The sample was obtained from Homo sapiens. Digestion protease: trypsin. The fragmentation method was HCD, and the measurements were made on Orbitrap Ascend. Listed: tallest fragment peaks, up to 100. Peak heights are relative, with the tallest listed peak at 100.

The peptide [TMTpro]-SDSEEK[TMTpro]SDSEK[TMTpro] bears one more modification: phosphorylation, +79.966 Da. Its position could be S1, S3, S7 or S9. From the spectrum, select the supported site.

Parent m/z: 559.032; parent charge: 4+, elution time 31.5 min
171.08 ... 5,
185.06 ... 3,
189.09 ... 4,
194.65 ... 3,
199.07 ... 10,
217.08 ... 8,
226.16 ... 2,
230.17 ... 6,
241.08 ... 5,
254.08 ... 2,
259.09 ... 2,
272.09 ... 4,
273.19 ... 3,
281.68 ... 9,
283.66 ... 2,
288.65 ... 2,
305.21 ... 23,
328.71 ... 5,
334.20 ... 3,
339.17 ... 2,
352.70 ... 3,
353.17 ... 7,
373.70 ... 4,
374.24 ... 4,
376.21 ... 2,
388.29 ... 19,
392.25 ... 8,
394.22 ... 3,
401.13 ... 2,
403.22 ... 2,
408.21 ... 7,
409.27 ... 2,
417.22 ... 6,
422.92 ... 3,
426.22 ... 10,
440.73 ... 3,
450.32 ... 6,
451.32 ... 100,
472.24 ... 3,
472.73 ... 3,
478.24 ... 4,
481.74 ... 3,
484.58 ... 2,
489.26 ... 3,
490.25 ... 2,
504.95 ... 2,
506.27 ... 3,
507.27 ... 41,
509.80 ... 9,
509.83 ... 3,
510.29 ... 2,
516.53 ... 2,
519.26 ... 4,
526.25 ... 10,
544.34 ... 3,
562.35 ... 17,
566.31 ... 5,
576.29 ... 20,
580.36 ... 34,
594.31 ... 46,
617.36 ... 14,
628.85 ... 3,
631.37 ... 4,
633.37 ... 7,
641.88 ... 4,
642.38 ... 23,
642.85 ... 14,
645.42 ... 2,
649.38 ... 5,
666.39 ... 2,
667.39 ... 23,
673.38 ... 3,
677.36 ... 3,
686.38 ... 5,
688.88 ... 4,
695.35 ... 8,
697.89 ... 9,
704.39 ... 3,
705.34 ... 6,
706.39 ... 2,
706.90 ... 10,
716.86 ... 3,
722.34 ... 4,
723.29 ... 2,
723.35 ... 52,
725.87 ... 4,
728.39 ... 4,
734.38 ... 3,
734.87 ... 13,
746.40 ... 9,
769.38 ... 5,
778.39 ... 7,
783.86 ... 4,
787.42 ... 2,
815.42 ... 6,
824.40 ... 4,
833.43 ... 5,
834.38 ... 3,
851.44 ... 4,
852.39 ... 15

Fits S7, not S9: y3^2 at 334.20, y3 at 667.39 and b8^2 at 783.86. Looking at b3 at 594.31, b4 at 723.35 and b5 at 852.39, the match is with S7, not with S3. Placement on S7 fits b2 at 507.27, b3 at 594.31 and b4 at 723.35; placement on S1 does not. The site is S7, that is, [TMTpro]-SDSEEK[TMTpro]S[Phospho]DSEK[TMTpro].

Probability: 0.99
Fragment ions:
m/z 451.32: y1
m/z 226.16: y1^2
m/z 580.36: y2
m/z 667.39: y3
m/z 334.20: y3^2
m/z 392.25: b1
m/z 507.27: b2
m/z 594.31: b3
m/z 723.35: b4
m/z 852.39: b5
m/z 642.85: b6^2
m/z 783.86: b8^2
m/z 562.35: y2-H2O
m/z 281.68: y2-H2O^2
m/z 649.38: y3-H2O
m/z 851.44: y5-H3PO4
m/z 426.22: y5-H3PO4^2
m/z 642.38: y6-H3PO4^2
m/z 706.90: y7-H3PO4^2
m/z 489.26: b2-H2O
m/z 705.34: b4-H2O
m/z 834.38: b5-H2O
m/z 677.36: b7-H3PO4^2
m/z 734.87: b8-H3PO4^2
m/z 778.39: b9-H3PO4^2
m/z 566.31: a3
m/z 695.35: a4
m/z 824.40: a5
m/z 189.09: internal SE-CO
m/z 199.07: internal SE-H2O
m/z 217.08: internal SE
m/z 241.08: internal EE-H2O
m/z 259.09: internal EE
m/z 305.21: cleaved tag